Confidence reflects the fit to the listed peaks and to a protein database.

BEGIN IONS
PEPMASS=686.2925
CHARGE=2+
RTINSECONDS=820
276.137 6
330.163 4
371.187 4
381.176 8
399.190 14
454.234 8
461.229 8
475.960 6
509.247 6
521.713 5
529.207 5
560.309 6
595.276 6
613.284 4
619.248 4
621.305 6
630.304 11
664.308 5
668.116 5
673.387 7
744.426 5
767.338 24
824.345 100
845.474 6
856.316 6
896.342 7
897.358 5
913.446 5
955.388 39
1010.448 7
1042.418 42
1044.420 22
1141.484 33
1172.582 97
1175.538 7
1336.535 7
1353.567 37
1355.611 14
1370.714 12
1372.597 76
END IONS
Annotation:
- 595.276: y5
- 824.345: y8 +GN(+0.98)G
- 955.388: y9 +M
- 1042.418: y10 +S
- 521.713: y10++
- 1141.484: y11 +V
- 330.163: b3 +ETV
- 399.190: b4-H2O
Best candidate: ETVSMGN(+0.98)GSTMEK (95%)
PTMs: deamidation on N7
Elemental formula: C53H90N14O24S2
Calculated monoisotopic mass: 1370.5694 Da
Matched intensity: 36%
Backbone bonds with an ion: 5 of 12
Observed mass: 1370.570 Da

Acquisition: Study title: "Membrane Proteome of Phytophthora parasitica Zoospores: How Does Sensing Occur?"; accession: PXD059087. The sample comes from Phytophthora nicotianae. The study asks which membrane proteins of Phytophthora parasitica zoospores could mediate environmental sensing, and whether they are polarized between flagella and cell body. Flagella and cell bodies were separated by vortexing, enriched for membrane proteins, gel-fractionated into bands and analysed by label-free LC-MS/MS in four biological replicates per fraction. Sample conditions: material: zoospore cell body membrane fraction; time: zoospore stage; medium: V8 liquid medium, then 2% water agar for 7 days, zoospores released in water; extract: membrane-enriched (Mem-PER), SDS-PAGE gel band in-gel tryptic digest. Digestion protease: trypsin. Spectra were acquired on timsTOF Pro.